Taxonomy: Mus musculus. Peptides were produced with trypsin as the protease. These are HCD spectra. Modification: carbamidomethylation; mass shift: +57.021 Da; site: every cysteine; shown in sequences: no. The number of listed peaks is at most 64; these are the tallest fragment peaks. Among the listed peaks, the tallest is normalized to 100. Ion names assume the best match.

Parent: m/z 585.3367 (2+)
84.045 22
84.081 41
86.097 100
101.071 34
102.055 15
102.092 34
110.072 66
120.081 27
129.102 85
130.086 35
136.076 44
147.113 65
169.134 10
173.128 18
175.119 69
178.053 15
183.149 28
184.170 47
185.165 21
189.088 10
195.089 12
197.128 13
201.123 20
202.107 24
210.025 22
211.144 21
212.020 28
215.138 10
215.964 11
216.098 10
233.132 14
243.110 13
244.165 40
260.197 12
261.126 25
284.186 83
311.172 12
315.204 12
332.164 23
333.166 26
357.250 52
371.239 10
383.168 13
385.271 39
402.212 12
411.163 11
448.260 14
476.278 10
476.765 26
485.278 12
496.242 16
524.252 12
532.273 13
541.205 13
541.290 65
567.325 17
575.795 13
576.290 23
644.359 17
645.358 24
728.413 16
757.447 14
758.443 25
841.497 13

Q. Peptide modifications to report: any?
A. No modification to report.

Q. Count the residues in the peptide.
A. Length: 10 residues.

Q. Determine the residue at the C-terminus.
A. Lysine (K).

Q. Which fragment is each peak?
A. imm(L/I) (86.097), y1-H2O (129.102), imm(H) (110.072), y1 (147.113), y3 (357.250), imm(Y) (136.076), imm(K-NH3) (84.081), y1-NH3 (130.086), imm(Q) (101.071), y8-NH3^2+ (476.765), imm(Q-NH3) (84.045), b2 (201.123), a2 (173.128), y6 (728.413), y7 (841.497), b3-H2O (311.172), y8^2+ (485.278), y2 (260.197)

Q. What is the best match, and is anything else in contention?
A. LSQLAYHPLK
Chance of being right: 99%
Also possible: none close

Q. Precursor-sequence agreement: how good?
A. Theoretical m/z 585.3375; mass error -1.4 ppm.